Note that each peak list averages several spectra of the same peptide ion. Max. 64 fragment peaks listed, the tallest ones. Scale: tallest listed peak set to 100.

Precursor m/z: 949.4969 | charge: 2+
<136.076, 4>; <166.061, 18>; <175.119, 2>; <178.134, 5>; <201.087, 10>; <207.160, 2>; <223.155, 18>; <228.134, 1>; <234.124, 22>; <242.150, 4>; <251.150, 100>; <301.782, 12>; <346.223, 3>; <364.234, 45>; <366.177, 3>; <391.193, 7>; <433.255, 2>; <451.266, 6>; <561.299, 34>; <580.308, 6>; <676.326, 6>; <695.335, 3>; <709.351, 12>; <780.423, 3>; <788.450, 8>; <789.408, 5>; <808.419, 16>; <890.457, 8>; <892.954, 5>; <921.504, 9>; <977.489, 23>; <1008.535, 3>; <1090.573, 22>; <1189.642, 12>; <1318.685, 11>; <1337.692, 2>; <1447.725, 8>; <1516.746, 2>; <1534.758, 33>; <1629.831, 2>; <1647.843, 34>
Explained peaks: 391.193 -> y3 +SRE | 561.299 -> y5 +GI | 676.326 -> y6 +D | 789.408 -> y7 +L | 890.457 -> y8 +T | 977.489 -> y9 +S | 1090.573 -> y10 +L | 1189.642 -> y11 +V | 1318.685 -> y12 +E | 1447.725 -> y13 +E | 1534.758 -> y14 +S | 1647.843 -> y15 +L | 892.954 -> y16(2+) +H | 251.150 -> b2 +LH | 364.234 -> b3 +L | 451.266 -> b4 +S | 580.308 -> b5 +E | 709.351 -> b6 +E | 808.419 -> b7 +V | 921.504 -> b8 +L | 1008.535 -> b9 +S | 1337.692 -> b12 +TLD | 1516.746 -> y14-18 | 1629.831 -> y15-18 | 346.223 -> b3-18 | 433.255 -> b4-18 | 223.155 -> a2 | 780.423 -> a7
Top candidate: LHLSEEVLSTLDGISRE 99%
Intensity explained: 82%
Backbone bonds with an ion: 13 of 16
Source protein: Pyridoxine 4-dehydrogenase (pdxI, P25906)
Protein's organism: Escherichia coli
Order not fixed by the main ion series: G13-I14, S15-E17

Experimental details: In terms of species, the sample is from Escherichia coli. Fragmentation used: HCD.